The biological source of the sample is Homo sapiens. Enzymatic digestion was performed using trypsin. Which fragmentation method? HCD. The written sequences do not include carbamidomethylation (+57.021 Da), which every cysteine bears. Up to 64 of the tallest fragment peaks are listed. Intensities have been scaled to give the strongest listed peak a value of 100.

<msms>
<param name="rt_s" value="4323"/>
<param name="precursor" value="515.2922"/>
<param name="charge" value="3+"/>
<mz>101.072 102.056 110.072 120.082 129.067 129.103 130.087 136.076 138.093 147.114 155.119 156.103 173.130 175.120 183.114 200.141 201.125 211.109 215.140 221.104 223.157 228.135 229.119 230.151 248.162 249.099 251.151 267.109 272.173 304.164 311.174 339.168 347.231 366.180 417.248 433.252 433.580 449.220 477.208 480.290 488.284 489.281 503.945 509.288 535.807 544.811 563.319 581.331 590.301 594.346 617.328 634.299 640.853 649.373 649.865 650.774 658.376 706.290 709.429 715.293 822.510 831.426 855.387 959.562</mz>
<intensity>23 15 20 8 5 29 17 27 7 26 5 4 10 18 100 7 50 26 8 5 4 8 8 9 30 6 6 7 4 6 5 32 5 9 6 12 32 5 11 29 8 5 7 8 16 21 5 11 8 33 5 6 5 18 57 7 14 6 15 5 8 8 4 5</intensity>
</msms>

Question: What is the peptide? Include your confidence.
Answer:
1. EVQVEHIKAYVTK	0.99

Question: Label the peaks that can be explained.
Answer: 101.07 imm. Q | 102.06 a1 | 110.07 imm. H | 129.10 y1-H2O | 130.09 y1-NH3 | 136.08 imm. Y | 147.11 y1 | 200.14 internal KA | 201.13 a2 | 211.11 b2-H2O | 223.16 internal HI-CO | 228.14 internal VQ | 229.12 b2 | 230.15 y2-H2O | 248.16 y2 | 249.10 internal EH-H2O | 251.15 internal HI | 267.11 internal EH | 339.17 b3-H2O | 347.23 y3 | 366.18 internal VEH | 480.29 y8^2 | 509.29 precursor-H2O^3 | 535.81 y9-H2O^2 | 544.81 y9^2 | 563.32 y5-H2O | 581.33 y5 | 594.35 y10^2 | 649.37 y11-H2O^2 | 649.87 y11-NH3^2 | 658.38 y11^2 | 709.43 y6 | 822.51 y7

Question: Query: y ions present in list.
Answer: y1, y2, y3, y5, y6, y7, y8, y9, y10 and y11.

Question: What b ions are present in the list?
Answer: b2.

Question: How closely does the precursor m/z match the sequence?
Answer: Calculated m/z 515.2875 implies an error of +9.2 ppm.